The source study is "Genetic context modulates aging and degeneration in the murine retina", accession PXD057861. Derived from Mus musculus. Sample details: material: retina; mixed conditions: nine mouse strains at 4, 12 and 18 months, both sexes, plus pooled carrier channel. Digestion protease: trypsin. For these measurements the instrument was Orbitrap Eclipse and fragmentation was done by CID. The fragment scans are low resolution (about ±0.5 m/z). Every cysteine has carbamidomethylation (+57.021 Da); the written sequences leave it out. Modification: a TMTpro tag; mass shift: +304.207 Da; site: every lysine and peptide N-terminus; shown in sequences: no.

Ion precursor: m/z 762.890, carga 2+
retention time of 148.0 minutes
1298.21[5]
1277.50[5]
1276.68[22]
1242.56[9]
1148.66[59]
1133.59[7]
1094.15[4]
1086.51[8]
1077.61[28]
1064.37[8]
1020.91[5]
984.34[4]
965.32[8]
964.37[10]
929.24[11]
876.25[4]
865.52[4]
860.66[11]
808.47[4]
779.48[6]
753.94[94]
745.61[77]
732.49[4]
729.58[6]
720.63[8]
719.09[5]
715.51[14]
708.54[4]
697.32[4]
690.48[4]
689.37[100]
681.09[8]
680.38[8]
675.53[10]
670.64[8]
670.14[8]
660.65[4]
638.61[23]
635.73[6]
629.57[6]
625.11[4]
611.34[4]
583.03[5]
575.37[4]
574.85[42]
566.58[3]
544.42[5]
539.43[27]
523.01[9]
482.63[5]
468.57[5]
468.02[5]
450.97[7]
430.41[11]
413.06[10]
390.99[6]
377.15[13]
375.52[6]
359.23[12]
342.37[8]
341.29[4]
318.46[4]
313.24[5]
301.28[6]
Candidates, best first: {"SMFFFLAQTE": "confident"}
Chemical formula: C66[13C]7H106N12[15N]2O19S
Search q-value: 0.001
From protein: Splicing factor 3B subunit 3 (Sf3b3, Q921M3)
Position in protein: 297-306
Species: Mus musculus
Measured neutral mass: 1523.765 Da
Termini: one end was not made by the enzyme
Fragment ions: y3 at 377.15, y9 at 1133.59, b2 at 523.01, b3 at 670.14, b5 at 964.37, b6 at 1077.61, b7 at 1148.66, b8 at 1276.68, y3-H2O at 359.23, y8-H2O at 984.34, prec-H2O(2+) at 753.94, b5 iso1 at 965.32, b8 iso1 at 1277.50